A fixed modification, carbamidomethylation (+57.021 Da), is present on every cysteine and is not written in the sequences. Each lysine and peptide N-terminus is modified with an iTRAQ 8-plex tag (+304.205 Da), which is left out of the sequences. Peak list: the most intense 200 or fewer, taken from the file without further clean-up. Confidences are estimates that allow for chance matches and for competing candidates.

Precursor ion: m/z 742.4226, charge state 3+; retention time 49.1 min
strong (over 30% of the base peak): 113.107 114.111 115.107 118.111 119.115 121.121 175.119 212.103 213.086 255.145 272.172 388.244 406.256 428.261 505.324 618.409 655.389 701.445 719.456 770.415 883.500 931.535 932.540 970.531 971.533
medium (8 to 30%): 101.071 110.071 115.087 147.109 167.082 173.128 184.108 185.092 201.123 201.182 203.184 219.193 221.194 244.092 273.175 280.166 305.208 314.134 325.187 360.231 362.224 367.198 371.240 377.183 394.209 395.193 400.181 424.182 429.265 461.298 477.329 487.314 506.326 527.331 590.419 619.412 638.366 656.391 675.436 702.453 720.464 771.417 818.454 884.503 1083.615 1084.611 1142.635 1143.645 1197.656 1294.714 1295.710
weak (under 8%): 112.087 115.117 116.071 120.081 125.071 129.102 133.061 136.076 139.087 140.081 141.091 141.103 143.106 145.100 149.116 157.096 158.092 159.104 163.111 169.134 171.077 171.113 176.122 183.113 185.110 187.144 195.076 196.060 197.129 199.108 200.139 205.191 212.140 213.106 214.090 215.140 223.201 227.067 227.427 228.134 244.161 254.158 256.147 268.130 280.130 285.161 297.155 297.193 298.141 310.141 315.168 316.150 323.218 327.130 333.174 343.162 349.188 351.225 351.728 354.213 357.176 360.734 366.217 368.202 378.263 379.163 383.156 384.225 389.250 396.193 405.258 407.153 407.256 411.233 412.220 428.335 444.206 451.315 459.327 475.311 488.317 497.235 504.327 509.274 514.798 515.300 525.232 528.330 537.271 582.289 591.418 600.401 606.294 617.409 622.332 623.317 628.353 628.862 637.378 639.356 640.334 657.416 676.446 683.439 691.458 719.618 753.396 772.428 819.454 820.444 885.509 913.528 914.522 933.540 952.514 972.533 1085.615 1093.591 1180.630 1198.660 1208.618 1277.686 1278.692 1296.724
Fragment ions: 175.119 -> y1 +R, 272.172 -> y2 +P, 371.240 -> y3 +V, 428.261 -> y4 +G, 527.331 -> y5 +V, 655.389 -> y6 +Q, 770.415 -> y7 +D, 883.500 -> y8 +I, 970.531 -> y9 +S, 1083.615 -> y10 +L, 1197.656 -> y11 +N, 1294.714 -> y12 +P, 406.256 -> b1 +T, 505.324 -> b2 +V, 618.409 -> b3 +I, 719.456 -> b4 +T, 931.535 -> b6 +PD, 1142.635 -> b8 +PN, 158.092 -> y1-NH3, 255.145 -> y2-NH3, 354.213 -> y3-NH3, 411.233 -> y4-NH3, 638.366 -> y6-NH3, 952.514 -> y9-H2O, 1180.630 -> y11-NH3, 1277.686 -> y12-NH3, 487.314 -> b2-H2O, 600.401 -> b3-H2O, 701.445 -> b4-H2O, 913.528 -> b6-H2O, 378.263 -> a1, 477.329 -> a2, 590.419 -> a3, 129.102 -> internal VG-CO, 157.096 -> internal VG, 169.134 -> internal VP-CO, 171.113 -> internal TP-CO, 173.128 -> internal LS-CO, 183.113 -> internal LS-H2O, 184.108 -> internal PN-CO, 185.092 -> internal PD-CO, 187.144 -> internal IT-CO, 197.129 -> internal VP, 199.108 -> internal TP, 200.139 -> internal NL-CO, 201.123 -> internal LS, 212.103 -> internal PN, 213.086 -> internal PD, 215.140 -> internal IT, 228.134 -> internal NL, 244.092 -> internal DQ, 297.155 -> internal NLS-H2O, 298.141 -> internal SID-H2O, 310.141 -> internal PDP, 314.134 -> internal TPD, 315.168 -> internal NLS, 316.150 -> internal SID, 325.187 -> internal PNL, 327.130 -> internal DPN, 343.162 -> internal DQV, 357.176 -> internal IDQ, 384.225 -> internal QVGV, 400.181 -> internal DQVG, 412.220 -> internal PNLS, 424.182 -> internal PDPN, 444.206 -> internal SIDQ, 640.334 -> internal PNLSID, 101.071 -> immonium Q, 112.087 -> immonium R-NH3, 113.107 -> reporter, 114.111 -> reporter, 115.107 -> reporter, 115.117 -> reporter, 118.111 -> reporter, 119.115 -> reporter, 121.121 -> reporter, 176.122 -> y1 isotope, 185.110 -> internal PN-CO isotope, 213.106 -> internal PN isotope, 214.090 -> internal PD isotope, 256.147 -> y2-NH3 isotope, 273.175 -> y2 isotope, 407.256 -> b1 isotope, 429.265 -> y4 isotope, 488.317 -> b2-H2O isotope, 506.326 -> b2 isotope, 528.330 -> y5 isotope, 591.418 -> a3 isotope, 619.412 -> b3 isotope, 656.391 -> y6 isotope, 702.453 -> b4-H2O isotope, 720.464 -> b4 isotope, 771.417 -> y7 isotope, 772.428 -> y7 2nd isotope, 884.503 -> y8 isotope, 885.509 -> y8 2nd isotope, 932.540 -> b6 isotope, 933.540 -> b6 2nd isotope, 971.533 -> y9 isotope, 972.533 -> y9 2nd isotope, 1084.611 -> y10 isotope, 1085.615 -> y10 2nd isotope, 1143.645 -> b8 isotope, 1198.660 -> y11 isotope, 1278.692 -> y12-NH3 isotope, 1295.710 -> y12 isotope
Possible identities:
1. TVITPDPNLSIDQVGVPR: 90%
Chemical formula: C91[13C]7H165N26[15N]O31
Calculated monoisotopic mass: 2224.2370 Da
Mass error: +4.0 ppm
Backbone bonds with an ion: 16 of 17
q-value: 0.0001
Order not fixed by the main ion series: P5-D6

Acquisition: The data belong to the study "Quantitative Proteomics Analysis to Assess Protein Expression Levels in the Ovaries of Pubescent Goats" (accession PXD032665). Derived from Capra hircus. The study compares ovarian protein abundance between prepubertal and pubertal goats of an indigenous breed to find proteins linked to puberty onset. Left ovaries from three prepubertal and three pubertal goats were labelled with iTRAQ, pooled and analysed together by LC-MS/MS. Sample details: strain: Anhui white goat; material: ovary; itraq mix: prepubertal and pubertal ovaries. Protease for the digest: trypsin. Measured on Q Exactive HF.